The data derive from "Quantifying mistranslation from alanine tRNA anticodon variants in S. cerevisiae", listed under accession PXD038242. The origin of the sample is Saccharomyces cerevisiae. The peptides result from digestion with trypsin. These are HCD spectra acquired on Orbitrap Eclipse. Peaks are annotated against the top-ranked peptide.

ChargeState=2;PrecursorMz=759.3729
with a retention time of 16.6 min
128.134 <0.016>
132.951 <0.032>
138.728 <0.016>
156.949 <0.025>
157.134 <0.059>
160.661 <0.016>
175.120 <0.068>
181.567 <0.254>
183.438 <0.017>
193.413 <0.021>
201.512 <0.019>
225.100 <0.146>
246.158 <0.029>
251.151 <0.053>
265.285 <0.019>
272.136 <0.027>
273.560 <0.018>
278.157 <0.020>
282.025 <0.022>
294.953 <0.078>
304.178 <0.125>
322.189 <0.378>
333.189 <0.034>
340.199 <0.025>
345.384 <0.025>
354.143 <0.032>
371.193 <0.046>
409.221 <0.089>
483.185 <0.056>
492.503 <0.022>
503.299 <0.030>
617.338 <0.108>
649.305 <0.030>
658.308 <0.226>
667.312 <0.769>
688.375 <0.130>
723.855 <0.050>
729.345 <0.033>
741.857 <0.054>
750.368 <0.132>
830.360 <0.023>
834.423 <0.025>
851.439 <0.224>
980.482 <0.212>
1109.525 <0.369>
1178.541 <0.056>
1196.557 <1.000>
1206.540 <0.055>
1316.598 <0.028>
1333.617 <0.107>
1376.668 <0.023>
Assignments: 175.120 (y(1) +R) | 246.158 (y(2) +A) | 333.189 (y(3) +S) | 503.299 (y(4) +K[Acetyl]) | 617.338 (y(5) +N) | 688.375 (y(6) +A) | 851.439 (y(7) +Y) | 980.482 (y(8) +E) | 1109.525 (y(9) +E) | 1196.557 (y(10) +S) | 1333.617 (y(11) +H) | 723.855 (y(12) 2+ +L) | 322.189 (b(3) +ALH) | 409.221 (b(4) +S) | 667.312 (b(6) +EE) | 1178.541 (y(10)-H2O) | 1316.598 (y(11)-NH3) | 658.308 (y(11)-H2O 2+) | 304.178 (b(3)-H2O) | 157.134 (a(2)) | 750.368 (p-H2O 2+) | 225.100 (int(HS)) | 251.151 (int(LH)) | 354.143 (int(HSE)) | 483.185 (int(HSEE))
Peptide candidates: {"ALHSEEYANK[Acetyl]SAR": "99%"}
Monoisotopic mass: 1516.7270 Da; Mass error: +2.8 ppm; Matched intensity: 82%; From protein: Translocation protein SEC62 (SEC62, P21825); Protein positions: 55-67; Protein's organism: Saccharomyces cerevisiae; Order not shown by the fragments: none